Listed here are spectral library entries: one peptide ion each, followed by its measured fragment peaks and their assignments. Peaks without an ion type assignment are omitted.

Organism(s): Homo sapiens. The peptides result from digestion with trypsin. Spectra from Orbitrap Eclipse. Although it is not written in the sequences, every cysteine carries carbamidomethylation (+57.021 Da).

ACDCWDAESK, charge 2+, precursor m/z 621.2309
129.102	190	y1-H2O
147.112	237	y1
204.080	185	a2
232.076	277	b2
234.144	146	y2
276.065	220	CD internal
347.105	88	b3
434.227	187	y4
549.251	310	y5
585.716	179	y9(2+)
735.332	386	y6
895.365	385	y7
1010.392	999	y8
Match confidence: 0.99

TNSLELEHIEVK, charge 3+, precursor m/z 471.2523
129.102	999	y1-H2O
130.086	331	y1-NH3
147.112	891	y1
188.104	253	a2
199.072	325	b2-NH3
216.098	660	b2
246.181	781	y2
313.188	294	y5(2+)
357.213	240	y3-H2O
375.223	213	y3
380.194	282	LEH internal
434.253	457	y7(2+)
489.767	507	y8-H2O(2+)
498.775	812	y8(2+)
598.830	305	y10(2+)
625.368	602	y5
647.341	310	y11-NH3(2+)
754.411	709	y6
867.496	821	y7
996.540	998	y8
Match confidence: 0.99